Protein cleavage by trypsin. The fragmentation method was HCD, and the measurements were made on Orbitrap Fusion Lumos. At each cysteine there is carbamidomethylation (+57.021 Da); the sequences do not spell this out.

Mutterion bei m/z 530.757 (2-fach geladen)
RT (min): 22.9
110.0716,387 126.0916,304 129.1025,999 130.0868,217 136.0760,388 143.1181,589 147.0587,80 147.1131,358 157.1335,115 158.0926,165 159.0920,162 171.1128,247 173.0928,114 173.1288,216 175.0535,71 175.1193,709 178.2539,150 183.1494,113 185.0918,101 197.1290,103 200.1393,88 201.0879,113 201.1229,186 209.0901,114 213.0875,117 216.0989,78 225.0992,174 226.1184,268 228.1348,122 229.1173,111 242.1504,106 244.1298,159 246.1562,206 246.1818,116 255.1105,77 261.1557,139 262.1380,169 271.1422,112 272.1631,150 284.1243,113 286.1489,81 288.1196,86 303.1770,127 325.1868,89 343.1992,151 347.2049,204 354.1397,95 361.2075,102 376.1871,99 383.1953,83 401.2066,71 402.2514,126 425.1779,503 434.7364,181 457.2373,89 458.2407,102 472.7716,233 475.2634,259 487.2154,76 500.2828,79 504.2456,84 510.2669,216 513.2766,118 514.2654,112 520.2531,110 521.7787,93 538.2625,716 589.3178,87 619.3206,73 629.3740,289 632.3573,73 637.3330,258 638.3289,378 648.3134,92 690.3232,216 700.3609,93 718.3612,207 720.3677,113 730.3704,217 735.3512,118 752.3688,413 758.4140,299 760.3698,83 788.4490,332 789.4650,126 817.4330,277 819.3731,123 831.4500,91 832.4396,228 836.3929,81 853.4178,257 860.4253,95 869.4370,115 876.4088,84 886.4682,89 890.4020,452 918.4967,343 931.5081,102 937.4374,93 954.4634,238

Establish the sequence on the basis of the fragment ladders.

For precursor m/z 530.757 and charge 2+: neutral mass 1059.499 Da.

Take water plus a proton (19.018) as the start and read the y series from the C-terminus:
y1 147.1131: +128.0953 = K
y2 261.1557: +114.0426 = N
y3 376.1871: +115.0314 = D
y4 504.2456: +128.0585 = Q
y5 690.3232: +186.0776 = W
y6 819.3731: +129.0499 = E
y7 890.4020: +71.0289 = A
Spacing between the final y ion and MH+: 170.10 = tentatively A + V, or G + L/I, order unknown

b series read N-terminus first; origin at a proton (1.007):
b2 171.1128: +170.1055 = tentatively A + V, or G + L/I, order unknown
b3 242.1504: +71.0376 = A

So far the sequence reads [170.1055 Da]AEWQDNK, with masses in place of the unread parts.

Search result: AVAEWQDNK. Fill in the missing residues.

The gap of 170.1055 is AV, calculated 170.106.
Peptide mass: 1059.499 Da (calculated).

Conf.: high
Peak identities:
- y1-H2O, 129.1025
- y1-NH3, 130.0868
- a2, 143.1181
- y1, 147.1131
- W immonium, 159.0920
- b2, 171.1128
- b3, 242.1504
- y2-NH3, 244.1298
- y2, 261.1557
- y3, 376.1871
- y4-NH3, 487.2154
- y4, 504.2456
- y5, 690.3232
- y6, 819.3731
- y7, 890.4020